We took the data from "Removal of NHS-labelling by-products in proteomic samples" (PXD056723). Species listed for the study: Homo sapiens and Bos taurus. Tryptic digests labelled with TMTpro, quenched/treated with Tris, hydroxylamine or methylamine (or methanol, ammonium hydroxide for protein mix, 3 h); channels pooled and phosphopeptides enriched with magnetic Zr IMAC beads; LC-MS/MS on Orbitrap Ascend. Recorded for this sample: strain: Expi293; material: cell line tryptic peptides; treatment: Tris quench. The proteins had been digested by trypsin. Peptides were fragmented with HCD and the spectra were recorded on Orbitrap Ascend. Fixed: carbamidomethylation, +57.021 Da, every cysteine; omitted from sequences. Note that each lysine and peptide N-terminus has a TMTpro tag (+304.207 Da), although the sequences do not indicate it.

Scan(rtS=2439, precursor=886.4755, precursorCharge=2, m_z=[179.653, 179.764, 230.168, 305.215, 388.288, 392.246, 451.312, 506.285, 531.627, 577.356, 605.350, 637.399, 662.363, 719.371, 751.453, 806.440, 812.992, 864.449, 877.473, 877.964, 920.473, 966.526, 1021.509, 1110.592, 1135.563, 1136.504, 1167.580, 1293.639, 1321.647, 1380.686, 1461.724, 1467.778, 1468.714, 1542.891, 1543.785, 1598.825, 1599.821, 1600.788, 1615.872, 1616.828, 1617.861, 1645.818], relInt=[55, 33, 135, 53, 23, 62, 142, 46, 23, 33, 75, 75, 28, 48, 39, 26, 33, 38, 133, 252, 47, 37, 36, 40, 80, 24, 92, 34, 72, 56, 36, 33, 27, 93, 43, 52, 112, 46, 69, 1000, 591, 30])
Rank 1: SGGVGGSNTNWK
Estimated confidence: very strong, 99%
Molecular formula: C64[13C]14H124N18[15N]4O24
Calculated mass: 1770.9510 Da
Error: -8.2 ppm
Cleavages seen: 10 of 11
From protein: Replication protein A 70 kDa DNA-binding subunit (RPA1, P27694)
Position in protein: 432-443
Precursor neutral mass: 1770.936 Da
Stretches of unproven order: G6-S7
Ions assigned: 305.215 [intact tag]; 392.246 [b1]; 451.312 [y1]; 506.285 [b3]; 605.350 [b4]; 637.399 [y2]; 662.363 [y10++]; 751.453 [y3]; 806.440 [b7]; 877.473 [parent-H2O++]; 877.964 [parent-NH3++]; 920.473 [b8]; 966.526 [y5]; 1021.509 [b9]; 1110.592 [y7]; 1135.563 [b10]; 1321.647 [b11]